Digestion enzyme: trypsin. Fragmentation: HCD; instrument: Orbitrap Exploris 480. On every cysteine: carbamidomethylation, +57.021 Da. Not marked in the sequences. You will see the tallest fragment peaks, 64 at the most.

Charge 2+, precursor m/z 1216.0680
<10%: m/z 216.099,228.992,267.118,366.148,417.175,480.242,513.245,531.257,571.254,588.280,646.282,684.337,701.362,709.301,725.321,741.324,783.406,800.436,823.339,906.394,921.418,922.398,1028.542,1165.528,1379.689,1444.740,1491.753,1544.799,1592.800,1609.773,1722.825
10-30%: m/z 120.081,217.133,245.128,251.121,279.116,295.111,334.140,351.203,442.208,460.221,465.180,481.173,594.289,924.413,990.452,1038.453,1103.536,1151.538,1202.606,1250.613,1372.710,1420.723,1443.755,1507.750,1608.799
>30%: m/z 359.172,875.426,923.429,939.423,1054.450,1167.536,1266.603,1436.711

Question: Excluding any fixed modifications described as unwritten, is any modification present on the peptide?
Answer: Yes. Modification(s): oxidation on M17.

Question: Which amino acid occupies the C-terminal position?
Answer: The residue is lysine (K).

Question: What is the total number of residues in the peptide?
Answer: 22 residues.

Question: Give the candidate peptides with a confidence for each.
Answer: {"MFADPFNTAGLVIDPTM[Oxidation]NEGFK": "99%"}

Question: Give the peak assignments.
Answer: 120.081 (imm(F)), 216.099 (NT internal), 217.133 (PF-CO internal), 245.128 (PF internal), 251.121 (a2), 279.116 (b2), 334.140 (FAD internal), 351.203 (y3), 359.172 (PFN internal), 460.221 (PFNT internal), 465.180 (b4), 480.242 (y4), 531.257 (PFNTA internal), 588.280 (PFNTAG internal), 594.289 (y5), 709.301 (b6), 741.324 (y6), 823.339 (b7), 875.426 (y8-CH4SO), 921.418 (y8-H2O), 922.398 (y8-NH3), 939.423 (y8), 990.452 (y9-CH4SO), 1054.450 (y9), 1103.536 (y10-CH4SO), 1165.528 (b11), 1167.536 (y10), 1202.606 (y11-CH4SO), 1266.603 (y11), 1372.710 (y13-CH4SO), 1379.689 (y12), 1436.711 (y13), 1443.755 (y14-CH4SO), 1507.750 (y14), 1544.799 (y15-CH4SO), 1608.799 (y15), 1722.825 (y16)

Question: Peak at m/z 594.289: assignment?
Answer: m/z 594.289: y5, the last 5 residues (NEGFK), charge 1+.

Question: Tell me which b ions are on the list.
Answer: b2, b4, b6, b7 and b11.

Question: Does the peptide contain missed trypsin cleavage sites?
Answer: No site was missed.